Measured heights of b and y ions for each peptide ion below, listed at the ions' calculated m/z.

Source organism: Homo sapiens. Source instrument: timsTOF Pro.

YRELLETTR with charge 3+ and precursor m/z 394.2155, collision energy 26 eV
276.1666	79	y2
320.1717	75	b2
377.2143	49	y3
449.2143	66	b3
506.2569	100	y4
562.2984	49	b4
619.3409	50	y5
675.3824	96	b5
804.4250	58	b6

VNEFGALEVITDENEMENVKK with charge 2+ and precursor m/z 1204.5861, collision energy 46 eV
275.2078	100	y2
488.3191	27	y4
618.2882	59	b6
860.4149	49	b8
877.4448	44	y7
959.4833	49	b9
991.4877	47	y8
1336.6050	36	y11

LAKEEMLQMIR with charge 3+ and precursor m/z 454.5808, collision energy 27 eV
286.1579	39	b5(2+)
288.2030	46	y2
408.2202	61	b7(2+)
419.2435	66	y3
442.2660	29	b4
460.7383	42	y7(2+)
547.3021	71	y4
571.3086	53	b5
594.3118	29	b10(2+)
624.8256	100	y10(2+)
660.3862	33	y5
702.3491	51	b6
791.4266	40	y6
815.4332	45	b7
920.4692	38	y7
1049.5118	23	y8